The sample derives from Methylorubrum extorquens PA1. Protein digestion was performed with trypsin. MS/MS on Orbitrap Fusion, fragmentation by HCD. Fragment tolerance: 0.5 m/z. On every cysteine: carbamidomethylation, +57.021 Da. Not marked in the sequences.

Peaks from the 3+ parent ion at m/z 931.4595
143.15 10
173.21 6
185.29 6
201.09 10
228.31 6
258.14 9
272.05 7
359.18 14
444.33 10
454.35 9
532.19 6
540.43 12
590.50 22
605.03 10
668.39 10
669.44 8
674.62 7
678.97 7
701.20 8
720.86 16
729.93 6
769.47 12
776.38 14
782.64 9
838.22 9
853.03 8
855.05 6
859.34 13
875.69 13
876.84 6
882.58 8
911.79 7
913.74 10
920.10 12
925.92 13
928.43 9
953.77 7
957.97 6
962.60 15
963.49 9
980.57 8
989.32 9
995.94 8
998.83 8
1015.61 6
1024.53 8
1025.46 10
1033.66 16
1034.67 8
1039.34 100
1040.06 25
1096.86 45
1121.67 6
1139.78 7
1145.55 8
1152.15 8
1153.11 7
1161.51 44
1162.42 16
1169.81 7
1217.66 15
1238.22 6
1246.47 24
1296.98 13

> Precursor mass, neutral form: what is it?
Neutral mass = 3 × (m/z − 1.00728) = 2791.357 Da.

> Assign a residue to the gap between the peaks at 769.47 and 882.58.
The gap comes to 113.11. The residue that fits is leucine or isoleucine (L/I), residue mass 113.08.

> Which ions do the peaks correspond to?
668.39 y7
769.47 y8
882.58 y9
1024.53 y11
875.69 y17(2+)
1039.34 y20(2+)
1096.86 y21(2+)
1161.51 y22(2+)
1217.66 y23(2+)
1246.47 y24(2+)
1296.98 y25(2+)
201.09 b2
359.18 b4
928.43 b9
1121.67 y12-18
1152.15 y22-18(2+)
454.35 b5-18
1025.46 b10-18
173.21 a2
444.33 a5

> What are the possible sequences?
- LSTGIEDPDDLLRDLDAALTGAHGPTE - 99%

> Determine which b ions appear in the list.
b2, b4 and b9.

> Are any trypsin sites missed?
missed=1; after R13.

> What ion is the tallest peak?
The m/z 1039.34 peak is y20(2+), meaning the last 20 residues (PDDLLRDLDAALTGAHGPTE), charge 2+.

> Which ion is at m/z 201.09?
The ion observed at m/z 201.09 is b2. It represents the first 2 residues (LS), charge 1+.